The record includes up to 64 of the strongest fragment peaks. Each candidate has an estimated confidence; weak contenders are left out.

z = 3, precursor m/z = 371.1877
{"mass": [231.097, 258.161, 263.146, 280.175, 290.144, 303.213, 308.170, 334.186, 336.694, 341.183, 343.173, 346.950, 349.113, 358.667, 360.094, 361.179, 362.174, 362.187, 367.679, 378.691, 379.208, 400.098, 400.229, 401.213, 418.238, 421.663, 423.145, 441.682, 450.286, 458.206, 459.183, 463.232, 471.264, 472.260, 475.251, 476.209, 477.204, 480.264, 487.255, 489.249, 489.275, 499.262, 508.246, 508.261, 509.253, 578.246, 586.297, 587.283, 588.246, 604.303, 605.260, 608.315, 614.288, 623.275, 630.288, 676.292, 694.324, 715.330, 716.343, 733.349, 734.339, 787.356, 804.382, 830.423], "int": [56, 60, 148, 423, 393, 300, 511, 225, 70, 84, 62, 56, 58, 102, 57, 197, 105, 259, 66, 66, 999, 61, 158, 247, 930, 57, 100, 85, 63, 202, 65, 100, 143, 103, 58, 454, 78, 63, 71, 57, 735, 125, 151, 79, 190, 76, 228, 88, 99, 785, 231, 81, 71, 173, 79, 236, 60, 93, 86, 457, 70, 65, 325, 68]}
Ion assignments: 280.18 = a2, 303.21 = y2, 308.17 = b2, 343.17 = internal ADR, 358.67 = y6-17^2, 379.21 = b3, 400.23 = y3-18, 401.21 = y3-17, 418.24 = y3, 471.26 = y4-18, 489.28 = y4, 508.25 = b4, 586.30 = y5-18, 587.28 = y5-17, 604.30 = y5, 605.26 = b5-18, 623.28 = b5, 676.29 = b6-18, 694.32 = b6, 715.33 = y6-18, 733.35 = y6, 787.36 = y7-17, 804.38 = y7
Assignment: (cam)-HIAEDADRK
Estimated probability: 50%
Competing matches: H(cam)IAEDADRK - 20%
Precursor neutral mass: 1110.541 Da

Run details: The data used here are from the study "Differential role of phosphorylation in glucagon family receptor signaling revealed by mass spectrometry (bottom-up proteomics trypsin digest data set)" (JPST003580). Sampled organism(s): Homo sapiens. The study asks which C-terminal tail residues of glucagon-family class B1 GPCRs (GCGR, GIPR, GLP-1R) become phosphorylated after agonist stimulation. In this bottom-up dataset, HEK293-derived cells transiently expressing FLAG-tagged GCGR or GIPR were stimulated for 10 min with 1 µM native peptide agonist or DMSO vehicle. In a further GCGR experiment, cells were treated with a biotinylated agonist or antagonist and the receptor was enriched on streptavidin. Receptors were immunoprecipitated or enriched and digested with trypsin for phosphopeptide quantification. Conditions of this sample: strain: FreeStyle 293-F; material: cells; treatment: vehicle (DMSO); time: 10 min. Proteolytic enzyme: trypsin.